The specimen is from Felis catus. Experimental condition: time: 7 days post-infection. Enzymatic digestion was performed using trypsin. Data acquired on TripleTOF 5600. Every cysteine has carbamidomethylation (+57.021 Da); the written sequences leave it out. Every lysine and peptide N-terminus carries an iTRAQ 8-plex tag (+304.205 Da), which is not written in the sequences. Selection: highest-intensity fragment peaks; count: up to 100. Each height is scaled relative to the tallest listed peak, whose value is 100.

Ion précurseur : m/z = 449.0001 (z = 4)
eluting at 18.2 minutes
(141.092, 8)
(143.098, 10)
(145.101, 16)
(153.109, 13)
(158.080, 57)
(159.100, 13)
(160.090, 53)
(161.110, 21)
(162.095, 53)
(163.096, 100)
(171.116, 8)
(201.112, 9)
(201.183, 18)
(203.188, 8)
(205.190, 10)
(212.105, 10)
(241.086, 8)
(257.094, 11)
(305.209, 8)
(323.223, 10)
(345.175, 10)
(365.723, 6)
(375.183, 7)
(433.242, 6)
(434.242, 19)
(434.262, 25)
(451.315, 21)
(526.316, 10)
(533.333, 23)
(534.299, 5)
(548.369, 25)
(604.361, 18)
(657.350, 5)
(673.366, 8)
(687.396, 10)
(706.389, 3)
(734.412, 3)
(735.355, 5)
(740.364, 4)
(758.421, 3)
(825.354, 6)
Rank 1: EVATAEEPNPK
P(correct): 0.98
PTMs: only the fixed ones
Chemical formula: C64[13C]14H129N19[15N]2O26
Calculated monoisotopic mass: 1791.9828 Da
Mass error: -6.4 ppm
Intensity explained: 19%
Cleavages seen: 5 of 10
Taxon: Felis catus
Measured neutral mass: 1791.971 Da
Order not shown by the fragments: T4-N9
Peak assignments: 451.315 y1, 548.369 y2, 434.262 b1, 533.333 b2, 604.361 b3, 687.396 b4-H2O, 758.421 b5-H2O